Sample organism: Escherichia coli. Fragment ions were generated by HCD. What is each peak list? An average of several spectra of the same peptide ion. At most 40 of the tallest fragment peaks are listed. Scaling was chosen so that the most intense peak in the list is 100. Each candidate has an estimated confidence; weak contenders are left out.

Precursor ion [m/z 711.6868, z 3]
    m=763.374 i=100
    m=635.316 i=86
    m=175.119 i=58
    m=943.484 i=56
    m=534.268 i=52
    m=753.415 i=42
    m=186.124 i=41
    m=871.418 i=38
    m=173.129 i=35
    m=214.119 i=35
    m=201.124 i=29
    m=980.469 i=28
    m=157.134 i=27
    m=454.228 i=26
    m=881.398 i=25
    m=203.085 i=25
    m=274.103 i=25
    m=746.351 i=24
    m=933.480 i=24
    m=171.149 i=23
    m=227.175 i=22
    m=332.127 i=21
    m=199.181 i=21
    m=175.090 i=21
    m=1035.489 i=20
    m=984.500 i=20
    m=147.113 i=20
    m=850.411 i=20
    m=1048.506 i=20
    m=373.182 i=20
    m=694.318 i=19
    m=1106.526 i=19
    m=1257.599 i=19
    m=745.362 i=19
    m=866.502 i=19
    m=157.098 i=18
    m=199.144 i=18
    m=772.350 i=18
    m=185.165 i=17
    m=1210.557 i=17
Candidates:
* VNDAKEN[+0.9840]VLTDGIQTFPDR, probability 90%
* VN[+0.9840]DAKENVLTDGIQTFPDR, probability 10%
The peaks do not settle the modification site.
Molecular formula: C91H145N25O34
Protein: Putative glucose-6-phosphate 1-epimerase (yeaD, P39173)
Organism: Escherichia coli
Stretches of unproven order: V1-N2, D3-N7, F16-D18
What each peak is, taking the likeliest candidate: y1 (175.119), a2 (186.124), b2 (214.119), internal-TDG (274.103), y6-H2O^2 (373.182), y4 (534.268), y5 (635.316), y6-H2O (745.362), y6-NH3 (746.351), y6 (763.374), b7 (772.350), b8 (871.418), y8 (933.480), b9 (984.500), y9 (1048.506), b12 (1257.599)